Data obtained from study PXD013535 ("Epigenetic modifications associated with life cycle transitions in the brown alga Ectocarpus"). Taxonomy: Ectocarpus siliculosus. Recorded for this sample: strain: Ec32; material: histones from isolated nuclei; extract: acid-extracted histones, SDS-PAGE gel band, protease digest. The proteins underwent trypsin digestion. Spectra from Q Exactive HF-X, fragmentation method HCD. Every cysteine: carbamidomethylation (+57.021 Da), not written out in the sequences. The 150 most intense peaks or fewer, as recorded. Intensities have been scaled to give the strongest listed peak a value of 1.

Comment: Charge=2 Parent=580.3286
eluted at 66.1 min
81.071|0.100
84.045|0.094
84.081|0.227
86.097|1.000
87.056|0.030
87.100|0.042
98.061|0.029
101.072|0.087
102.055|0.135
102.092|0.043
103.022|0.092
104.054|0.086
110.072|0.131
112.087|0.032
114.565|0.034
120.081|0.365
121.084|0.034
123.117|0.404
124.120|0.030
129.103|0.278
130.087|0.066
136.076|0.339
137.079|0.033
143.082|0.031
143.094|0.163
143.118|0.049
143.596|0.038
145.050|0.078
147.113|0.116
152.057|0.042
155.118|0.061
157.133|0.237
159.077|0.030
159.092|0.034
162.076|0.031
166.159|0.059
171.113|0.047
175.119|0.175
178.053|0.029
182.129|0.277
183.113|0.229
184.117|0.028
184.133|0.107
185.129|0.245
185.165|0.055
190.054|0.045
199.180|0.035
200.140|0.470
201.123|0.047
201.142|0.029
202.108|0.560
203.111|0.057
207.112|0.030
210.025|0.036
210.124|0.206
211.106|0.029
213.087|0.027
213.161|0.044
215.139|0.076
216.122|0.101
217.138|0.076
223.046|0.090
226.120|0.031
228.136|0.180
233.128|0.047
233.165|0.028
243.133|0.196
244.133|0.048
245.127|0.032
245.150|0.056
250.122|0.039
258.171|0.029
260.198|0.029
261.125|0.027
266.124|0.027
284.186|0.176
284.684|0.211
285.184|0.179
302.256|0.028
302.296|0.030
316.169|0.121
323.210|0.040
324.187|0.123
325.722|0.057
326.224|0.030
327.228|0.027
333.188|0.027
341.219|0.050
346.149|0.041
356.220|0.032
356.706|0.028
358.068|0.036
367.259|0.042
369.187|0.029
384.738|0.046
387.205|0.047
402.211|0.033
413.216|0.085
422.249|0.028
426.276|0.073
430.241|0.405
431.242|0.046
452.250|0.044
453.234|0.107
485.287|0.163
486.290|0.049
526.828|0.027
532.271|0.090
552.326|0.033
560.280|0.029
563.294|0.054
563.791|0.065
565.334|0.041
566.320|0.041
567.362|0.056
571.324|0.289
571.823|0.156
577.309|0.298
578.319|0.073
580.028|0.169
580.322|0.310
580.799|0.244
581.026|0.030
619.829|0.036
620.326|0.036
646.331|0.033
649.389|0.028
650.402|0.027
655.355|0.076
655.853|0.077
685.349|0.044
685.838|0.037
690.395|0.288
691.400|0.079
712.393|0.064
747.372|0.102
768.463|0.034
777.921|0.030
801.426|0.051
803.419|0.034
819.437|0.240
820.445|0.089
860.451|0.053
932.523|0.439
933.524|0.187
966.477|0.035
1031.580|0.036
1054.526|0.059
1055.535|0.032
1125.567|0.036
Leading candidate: QVLELFPSAR
Reliability: 99%
PTMs: none | Chemical formula: C53H86N14O15 | Matched intensity: 42% | Bond coverage: 7 of 9 | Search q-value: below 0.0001 | Taxon: Ectocarpus siliculosus | Observed mass: 1158.643 Da
Assigned peaks: imm(E-H2O) 84.045; imm(L/I) 86.097; imm(L/I) 13C 87.100; a1 101.072; imm(E) 102.055; imm(R-NH3) 112.087; imm(F) 120.081; imm(F) 13C 121.084; int(SA) 159.077; y1 175.119; int(VL-CO) 185.165; a2 200.140; a2 13C 201.142; b2-H2O 210.124; b2-NH3 211.106; int(VL) 213.161; int(LE-CO) 215.139; b2 228.136; int(LE) 243.133; int(FP) 245.127; b3-H2O 323.210; y3 333.188; b3 341.219; int(LEL) 356.220; y4-NH3 413.216; y4 430.241; y4 13C 431.242; b4-H2O 452.250; b4-NH3 453.234; y5-NH3 560.280; b5-H2O 565.334; b5-NH3 566.320; prec-H2O 2+ 571.324; prec-H2O 2+ 13C 571.823; y5 577.309; y6 690.395; y6 13C 691.400; y7-H2O 801.426; y7 819.437; y7 13C 820.445; y8 932.523; y8 13C 933.524